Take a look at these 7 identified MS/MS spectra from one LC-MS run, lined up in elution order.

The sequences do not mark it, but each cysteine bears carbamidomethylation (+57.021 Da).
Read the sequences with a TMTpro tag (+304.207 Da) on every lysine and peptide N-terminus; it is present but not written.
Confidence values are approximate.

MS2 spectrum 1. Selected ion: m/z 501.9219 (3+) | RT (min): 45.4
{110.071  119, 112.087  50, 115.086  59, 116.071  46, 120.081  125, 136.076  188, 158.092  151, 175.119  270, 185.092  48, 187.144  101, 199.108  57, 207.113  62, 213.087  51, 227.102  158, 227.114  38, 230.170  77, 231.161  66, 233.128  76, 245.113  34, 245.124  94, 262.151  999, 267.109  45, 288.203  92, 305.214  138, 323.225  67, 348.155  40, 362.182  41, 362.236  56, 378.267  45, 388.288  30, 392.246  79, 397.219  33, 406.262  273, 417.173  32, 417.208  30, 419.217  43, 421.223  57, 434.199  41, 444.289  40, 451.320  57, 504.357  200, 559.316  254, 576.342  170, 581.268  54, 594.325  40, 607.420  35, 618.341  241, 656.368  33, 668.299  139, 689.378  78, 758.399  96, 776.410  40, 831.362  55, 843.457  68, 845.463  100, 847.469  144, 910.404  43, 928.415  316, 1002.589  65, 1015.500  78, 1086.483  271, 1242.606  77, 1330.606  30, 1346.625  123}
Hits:
#1 RDPYSFGDSR [high, 99%]
Ions assigned: R-NH3 immonium at 112.087 | F immonium at 120.081 | Y immonium at 136.076 | y1-NH3 at 158.092 | y1 at 175.119 | internal DP-CO at 185.092 | internal DP at 213.087 | b1^2+ at 231.161 | y2-NH3 at 245.124 | y2 at 262.151 | intact tag at 305.214 | internal PYS at 348.155 | y4-NH3 at 417.173 | y4 at 434.199 | b2-NH3 at 559.316 | b2 at 576.342 | y5 at 581.268 | b3-NH3 at 656.368 | y6 at 668.299 | y7 at 831.362 | y8-H2O at 910.404 | y8 at 928.415 | b8 at 1242.606

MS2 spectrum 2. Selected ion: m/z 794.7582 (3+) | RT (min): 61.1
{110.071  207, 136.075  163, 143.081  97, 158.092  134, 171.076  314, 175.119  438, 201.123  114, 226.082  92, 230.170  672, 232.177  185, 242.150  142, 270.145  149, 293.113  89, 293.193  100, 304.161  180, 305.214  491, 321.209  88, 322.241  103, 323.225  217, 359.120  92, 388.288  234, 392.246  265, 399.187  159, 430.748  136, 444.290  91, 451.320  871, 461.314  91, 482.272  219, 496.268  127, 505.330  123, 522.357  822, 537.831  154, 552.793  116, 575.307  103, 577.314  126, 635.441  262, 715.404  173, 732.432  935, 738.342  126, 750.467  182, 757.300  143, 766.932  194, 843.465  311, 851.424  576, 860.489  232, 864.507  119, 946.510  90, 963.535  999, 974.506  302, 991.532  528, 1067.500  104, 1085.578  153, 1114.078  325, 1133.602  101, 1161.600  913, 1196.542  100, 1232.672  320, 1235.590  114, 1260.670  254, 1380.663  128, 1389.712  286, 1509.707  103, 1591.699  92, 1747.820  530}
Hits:
#1 RVGDAGMP[+15.9949]GVEENDLAK [high, 98%]
Ions assigned: internal P[+15.9949]G-CO at 143.081 | internal P[+15.9949]G at 171.076 | internal P[+15.9949]GV at 270.145 | intact tag at 305.214 | internal END at 359.120 | internal P[+15.9949]GVE at 399.187 | b6^2+ at 430.748 | y1 at 451.320 | b1 at 461.314 | b7^2+ at 496.268 | y2-NH3 at 505.330 | y2 at 522.357 | b8^2+ at 552.793 | y3 at 635.441 | b4-NH3 at 715.404 | b4 at 732.432 | y4 at 750.467 | b6-NH3 at 843.465 | b6 at 860.489 | y5 at 864.507 | a7 at 963.535 | b7-NH3 at 974.506 | b7 at 991.532 | a9 at 1133.602 | b9 at 1161.600 | a10 at 1232.672 | b10 at 1260.670 | b11 at 1389.712 | b14 at 1747.820

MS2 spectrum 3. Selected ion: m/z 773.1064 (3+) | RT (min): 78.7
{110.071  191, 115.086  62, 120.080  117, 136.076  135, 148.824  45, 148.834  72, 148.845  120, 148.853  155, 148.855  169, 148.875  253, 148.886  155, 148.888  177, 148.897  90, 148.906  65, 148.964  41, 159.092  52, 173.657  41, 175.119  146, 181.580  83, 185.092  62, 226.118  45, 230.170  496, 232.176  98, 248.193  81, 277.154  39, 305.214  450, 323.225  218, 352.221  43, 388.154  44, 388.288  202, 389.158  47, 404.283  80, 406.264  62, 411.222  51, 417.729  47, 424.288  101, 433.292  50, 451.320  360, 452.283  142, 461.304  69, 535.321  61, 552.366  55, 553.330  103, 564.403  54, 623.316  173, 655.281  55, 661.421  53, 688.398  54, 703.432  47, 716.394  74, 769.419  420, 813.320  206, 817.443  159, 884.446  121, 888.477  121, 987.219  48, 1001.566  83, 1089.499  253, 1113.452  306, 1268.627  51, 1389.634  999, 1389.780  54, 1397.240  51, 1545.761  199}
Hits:
#1 FTYTALKDGCTK [high, 99%]
Ions assigned: F immonium at 120.080 | Y immonium at 136.076 | intact tag at 305.214 | a1 at 424.288 | y1 at 451.320 | b1 at 452.283 | b2-H2O at 535.321 | y2 at 552.366 | b2 at 553.330 | internal LKD at 661.421 | a3 at 688.398 | b3 at 716.394 | y4 at 769.419 | b4 at 817.443 | y5 at 884.446 | b5 at 888.477 | b6 at 1001.566

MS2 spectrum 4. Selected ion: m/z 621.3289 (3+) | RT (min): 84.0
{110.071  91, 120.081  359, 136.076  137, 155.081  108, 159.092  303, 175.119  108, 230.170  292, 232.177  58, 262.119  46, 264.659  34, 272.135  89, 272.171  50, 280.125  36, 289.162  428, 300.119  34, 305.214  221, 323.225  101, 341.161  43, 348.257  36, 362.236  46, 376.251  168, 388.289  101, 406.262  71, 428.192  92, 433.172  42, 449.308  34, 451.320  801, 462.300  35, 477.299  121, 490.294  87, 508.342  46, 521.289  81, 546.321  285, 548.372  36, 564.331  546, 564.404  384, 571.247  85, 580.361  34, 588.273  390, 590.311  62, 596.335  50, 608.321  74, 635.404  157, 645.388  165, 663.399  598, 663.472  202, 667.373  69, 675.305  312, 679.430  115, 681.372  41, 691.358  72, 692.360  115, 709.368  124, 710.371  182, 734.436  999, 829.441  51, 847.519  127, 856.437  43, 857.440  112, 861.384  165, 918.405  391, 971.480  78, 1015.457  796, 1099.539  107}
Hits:
#1 ATSVALPGWSPSDNR [high, 99%]
Ions assigned: internal PG at 155.081 | W immonium at 159.092 | y1 at 175.119 | y2-NH3 at 272.135 | y2 at 289.162 | internal PSD at 300.119 | intact tag at 305.214 | internal PGW at 341.161 | a1 at 348.257 | b1 at 376.251 | internal PGWS at 428.192 | a2 at 449.308 | b2 at 477.299 | b3-H2O at 546.321 | b3 at 564.331 | y5-NH3 at 571.247 | y5 at 588.273 | a4 at 635.404 | b4-H2O at 645.388 | b4 at 663.399 | y6 at 675.305 | b5 at 734.436 | b6 at 847.519 | y7 at 861.384 | y8 at 918.405 | y9 at 1015.457

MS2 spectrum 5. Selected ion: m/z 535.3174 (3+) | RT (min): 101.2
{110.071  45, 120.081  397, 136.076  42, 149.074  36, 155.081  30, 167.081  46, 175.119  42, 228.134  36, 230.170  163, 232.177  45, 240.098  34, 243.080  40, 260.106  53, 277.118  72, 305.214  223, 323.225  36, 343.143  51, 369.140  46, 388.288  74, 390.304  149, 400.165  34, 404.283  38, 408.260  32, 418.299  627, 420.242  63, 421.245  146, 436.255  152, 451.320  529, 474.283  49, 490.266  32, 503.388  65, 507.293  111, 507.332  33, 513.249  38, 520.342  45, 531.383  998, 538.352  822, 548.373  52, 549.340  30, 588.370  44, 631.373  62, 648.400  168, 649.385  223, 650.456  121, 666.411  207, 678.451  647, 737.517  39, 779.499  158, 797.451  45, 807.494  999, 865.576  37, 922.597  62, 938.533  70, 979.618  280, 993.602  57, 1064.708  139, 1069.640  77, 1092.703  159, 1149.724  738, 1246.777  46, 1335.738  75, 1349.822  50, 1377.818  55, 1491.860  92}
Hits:
#1 LLFEMQSK [high, 99%]
Ions assigned: F immonium at 120.081 | internal MQ at 260.106 | internal FE at 277.118 | intact tag at 305.214 | a1 at 390.304 | b1 at 418.299 | y1 at 451.320 | a2 at 503.388 | y2-H2O at 520.342 | b2 at 531.383 | y2 at 538.352 | y3-H2O at 648.400 | y3-NH3 at 649.385 | a3 at 650.456 | y3 at 666.411 | b3 at 678.451 | a4 at 779.499 | y4 at 797.451 | b4 at 807.494 | b5 at 938.533

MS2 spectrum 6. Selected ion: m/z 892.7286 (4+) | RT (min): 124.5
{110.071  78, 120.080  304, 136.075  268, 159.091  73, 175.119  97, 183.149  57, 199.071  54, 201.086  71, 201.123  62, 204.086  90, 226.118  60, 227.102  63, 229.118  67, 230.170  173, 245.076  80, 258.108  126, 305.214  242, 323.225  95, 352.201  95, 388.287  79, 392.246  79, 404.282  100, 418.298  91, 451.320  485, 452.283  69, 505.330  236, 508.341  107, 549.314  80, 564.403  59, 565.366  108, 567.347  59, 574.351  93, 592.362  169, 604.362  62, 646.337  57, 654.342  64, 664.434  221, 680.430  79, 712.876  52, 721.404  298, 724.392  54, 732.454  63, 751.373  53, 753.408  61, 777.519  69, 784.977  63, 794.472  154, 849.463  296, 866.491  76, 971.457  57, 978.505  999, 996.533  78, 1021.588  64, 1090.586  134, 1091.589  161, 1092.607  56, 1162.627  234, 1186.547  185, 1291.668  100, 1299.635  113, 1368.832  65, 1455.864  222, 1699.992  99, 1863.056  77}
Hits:
#1 SISEQELAEVADEYMLSLEENKK [high, 99%]
Ions assigned: Y immonium at 136.075 | internal AE at 201.086 | internal IS at 201.123 | internal EV at 229.118 | internal DE at 245.076 | internal EQ at 258.108 | intact tag at 305.214 | b1 at 392.246 | y1 at 451.320 | b2 at 505.330 | b3-H2O at 574.351 | b3 at 592.362 | b4 at 721.404 | y8^2+ at 784.977 | b5 at 849.463 | b6 at 978.505 | b7 at 1091.589 | b8 at 1162.627 | b9 at 1291.668 | y6 at 1368.832 | y7 at 1455.864 | y9 at 1699.992 | y10 at 1863.056
Another precursor seems to contribute: FLVLDEADGLLSQGYSDFINR (3+), giving y1 at 175.119 | y4 at 549.314 | b2 at 565.366 | b3 at 664.434 | y6 at 751.373 | b4 at 777.519 | y8 at 971.457 | b6 at 1021.588 | y10 at 1186.547 | y11 at 1299.635

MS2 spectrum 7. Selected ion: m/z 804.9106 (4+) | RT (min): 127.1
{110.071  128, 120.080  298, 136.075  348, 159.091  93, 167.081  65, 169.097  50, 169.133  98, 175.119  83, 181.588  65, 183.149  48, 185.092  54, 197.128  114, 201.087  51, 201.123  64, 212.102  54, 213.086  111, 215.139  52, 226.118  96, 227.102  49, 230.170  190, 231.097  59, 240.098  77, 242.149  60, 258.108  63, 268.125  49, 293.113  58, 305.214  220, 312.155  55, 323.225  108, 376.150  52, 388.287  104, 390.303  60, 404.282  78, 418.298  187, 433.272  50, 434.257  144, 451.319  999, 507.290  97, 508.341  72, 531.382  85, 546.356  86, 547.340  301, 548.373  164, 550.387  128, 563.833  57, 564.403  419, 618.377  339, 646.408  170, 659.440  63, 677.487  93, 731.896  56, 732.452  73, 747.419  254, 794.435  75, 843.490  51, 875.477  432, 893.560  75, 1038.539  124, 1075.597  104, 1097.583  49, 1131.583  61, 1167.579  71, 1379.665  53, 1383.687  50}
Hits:
#1 ELAEQYETEMFDYEQLSELLK [high, 99%]
Ions assigned: F immonium at 120.080 | Y immonium at 136.075 | internal AE at 201.087 | internal LS at 201.123 | internal ET-H2O at 213.086 | internal ET at 231.097 | internal EQ-H2O at 240.098 | internal QL at 242.149 | internal EQ at 258.108 | internal YE at 293.113 | intact tag at 305.214 | b1 at 434.257 | y1 at 451.319 | b2 at 547.340 | y2 at 564.403 | b3 at 618.377 | y3 at 677.487 | b4 at 747.419 | b5 at 875.477 | y5 at 893.560 | b6 at 1038.539 | b7 at 1167.579 | b9-H2O at 1379.665

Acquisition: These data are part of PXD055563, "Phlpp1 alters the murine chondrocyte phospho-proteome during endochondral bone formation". Sample from Mus musculus. Sample details: material: chondrocytes; extract: total protein (unenriched); fraction: 08. Protease used: trypsin. Instrument used: Orbitrap Fusion Lumos.